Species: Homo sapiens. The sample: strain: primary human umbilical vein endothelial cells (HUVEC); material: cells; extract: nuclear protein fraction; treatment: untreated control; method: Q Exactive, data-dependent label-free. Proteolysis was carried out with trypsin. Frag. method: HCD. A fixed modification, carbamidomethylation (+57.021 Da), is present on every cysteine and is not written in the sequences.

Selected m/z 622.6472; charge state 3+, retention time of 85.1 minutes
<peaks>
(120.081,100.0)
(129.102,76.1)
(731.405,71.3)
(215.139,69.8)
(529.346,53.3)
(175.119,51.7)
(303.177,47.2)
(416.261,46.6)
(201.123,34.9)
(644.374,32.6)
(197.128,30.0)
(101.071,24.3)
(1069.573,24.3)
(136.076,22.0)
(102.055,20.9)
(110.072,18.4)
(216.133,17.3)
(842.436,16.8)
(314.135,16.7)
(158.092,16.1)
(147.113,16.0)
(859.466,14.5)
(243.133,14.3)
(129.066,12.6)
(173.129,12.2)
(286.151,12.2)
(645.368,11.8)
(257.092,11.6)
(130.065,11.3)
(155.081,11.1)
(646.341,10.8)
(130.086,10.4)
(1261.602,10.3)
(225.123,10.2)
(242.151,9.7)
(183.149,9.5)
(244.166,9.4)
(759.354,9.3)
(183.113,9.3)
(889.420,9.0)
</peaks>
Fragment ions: 175.119 is y1; 303.177 is y3; 416.261 is y4; 529.346 is y5; 644.374 is y6; 731.405 is y7; 859.466 is y8; 1261.602 is y12; 243.133 is b2; 158.092 is y1-NH3; 286.151 is y3-NH3; 842.436 is y8-NH3; 225.123 is b2-H2O; 102.055 is a1; 215.139 is a2; 129.066 is int. GA; 216.133 is int. SK; 242.151 is int. LGA; 101.071 is immonium Q; 120.081 is immonium F
Proposed sequence: ELFSKGDETQSDLLGAR
Estimated probability: 0.99
Chemical formula: C79H128N22O30 | Calculated monoisotopic mass: 1864.9167 Da | Cleavages seen: 9 of 16 | Species: Homo sapiens